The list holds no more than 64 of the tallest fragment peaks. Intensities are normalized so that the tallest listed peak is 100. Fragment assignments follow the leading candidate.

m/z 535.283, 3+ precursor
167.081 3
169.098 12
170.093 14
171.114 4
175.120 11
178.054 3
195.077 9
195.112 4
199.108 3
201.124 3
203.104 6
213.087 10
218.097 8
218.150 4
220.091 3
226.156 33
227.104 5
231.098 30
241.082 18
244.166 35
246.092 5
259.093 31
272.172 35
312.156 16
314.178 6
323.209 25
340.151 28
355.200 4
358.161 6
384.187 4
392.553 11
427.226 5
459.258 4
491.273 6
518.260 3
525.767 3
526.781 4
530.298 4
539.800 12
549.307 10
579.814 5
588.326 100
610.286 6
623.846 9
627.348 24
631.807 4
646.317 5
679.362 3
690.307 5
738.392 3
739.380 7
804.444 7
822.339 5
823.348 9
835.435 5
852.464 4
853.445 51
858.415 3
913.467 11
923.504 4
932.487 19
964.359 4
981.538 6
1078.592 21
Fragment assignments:
y2 +PK	244.166
y4 +SQ	459.258
y5 +A	530.298
y6 +P	627.348
y6^2	314.178
y8 +PE	853.445
y8^2	427.226
y9 +K	981.538
y9^2	491.273
y10 +P	1078.592
y10^2	539.800
y11^2 +P	588.326
y12^2 +A	623.846
b2 +EE	259.093
b3 +V	358.161
y2-H2O	226.156
y3-NH3	355.200
y8-H2O	835.435
y11-NH3^2	579.814
b2-H2O	241.082
b3-H2O	340.151
a2	231.098
internal-AP	169.098
internal-VA	171.114
internal-PP	195.112
internal-PE-CO	199.108
internal-PE	227.104
internal-PPK	323.209
internal-PASQ	384.187
internal-PPKPE	549.307
internal-PEPASQ	610.286
Proposed peptide: EEVAPPKPEPASQPK 99%
Modifications: none | Elemental formula: C71H114N18O24 | Bond coverage: 10 of 14 | Neutral mass: 1602.827 Da

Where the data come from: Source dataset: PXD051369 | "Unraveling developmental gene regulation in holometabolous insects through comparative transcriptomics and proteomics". Source species: Bombyx mori. Developmental time course of the silkworm Bombyx mori covering egg, larval, pupal and adult stages, profiled by paired proteomics and 3' RNA-seq from the same whole-animal samples. Five pooled replicates per timepoint were measured by label-free single-shot proteomics to characterise stage-specific protein dynamics and compare them with transcripts and with Drosophila melanogaster. The sample: material: whole animal; time: pupa, day 3 post-pupation; stage: pupa. Digestion was done with trypsin. Acquired on Orbitrap Exploris 480 with HCD.